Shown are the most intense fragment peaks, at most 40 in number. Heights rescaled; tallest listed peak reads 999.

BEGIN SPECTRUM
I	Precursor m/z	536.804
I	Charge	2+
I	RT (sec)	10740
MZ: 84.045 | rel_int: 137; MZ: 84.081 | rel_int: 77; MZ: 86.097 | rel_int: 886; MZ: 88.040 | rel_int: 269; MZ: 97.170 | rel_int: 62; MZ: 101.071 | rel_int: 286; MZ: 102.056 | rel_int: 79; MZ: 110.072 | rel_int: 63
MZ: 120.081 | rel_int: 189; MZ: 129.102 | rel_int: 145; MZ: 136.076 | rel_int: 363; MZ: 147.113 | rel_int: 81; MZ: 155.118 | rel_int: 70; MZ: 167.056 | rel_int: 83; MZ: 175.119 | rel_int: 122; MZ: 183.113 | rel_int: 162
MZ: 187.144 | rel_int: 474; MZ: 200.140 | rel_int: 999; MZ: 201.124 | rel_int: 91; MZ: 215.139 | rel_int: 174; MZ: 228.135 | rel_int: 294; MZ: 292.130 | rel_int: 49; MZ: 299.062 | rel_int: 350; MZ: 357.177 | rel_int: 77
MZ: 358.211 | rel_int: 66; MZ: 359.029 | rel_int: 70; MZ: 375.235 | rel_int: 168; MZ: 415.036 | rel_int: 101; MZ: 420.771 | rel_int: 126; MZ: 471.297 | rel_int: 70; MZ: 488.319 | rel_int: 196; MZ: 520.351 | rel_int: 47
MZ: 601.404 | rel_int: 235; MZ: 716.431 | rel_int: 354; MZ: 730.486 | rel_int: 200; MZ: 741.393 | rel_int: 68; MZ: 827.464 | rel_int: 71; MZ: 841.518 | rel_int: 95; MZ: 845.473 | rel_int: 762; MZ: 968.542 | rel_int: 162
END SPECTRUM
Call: NLEDLLSIR
Confidence: 99%
PTMs: none
Elemental formula: C46H81N13O16
Explained intensity: 60%
Cleavages seen: 6 of 8
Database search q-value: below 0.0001
Observed mass: 1071.593 Da
Residues the ladder does not order: N1-L2, S7-I8
Explained peaks: Imm-E-H2O at 84.05; Imm-L/I at 86.10; Imm-D at 88.04; Imm-E at 102.06; y1+ at 175.12; internal LS-H2O at 183.11; a2+ at 200.14; internal LS at 201.12; b2+ at 228.14; b3+ at 357.18; y3-NH3+ at 358.21; y3+ at 375.24; y4-NH3+ at 471.30; y4+ at 488.32; y5+ at 601.40; y6+ at 716.43; y7-H2O+ at 827.46; y7+ at 845.47

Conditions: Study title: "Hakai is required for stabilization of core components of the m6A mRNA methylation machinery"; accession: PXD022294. In terms of species, the sample is from Drosophila melanogaster. Sample conditions: strain: S2R+; material: cells; genotype: control knockdown (lacZ dsRNA). Proteins were proteolysed with trypsin. Fragmentation: HCD; instrument: Q Exactive Plus.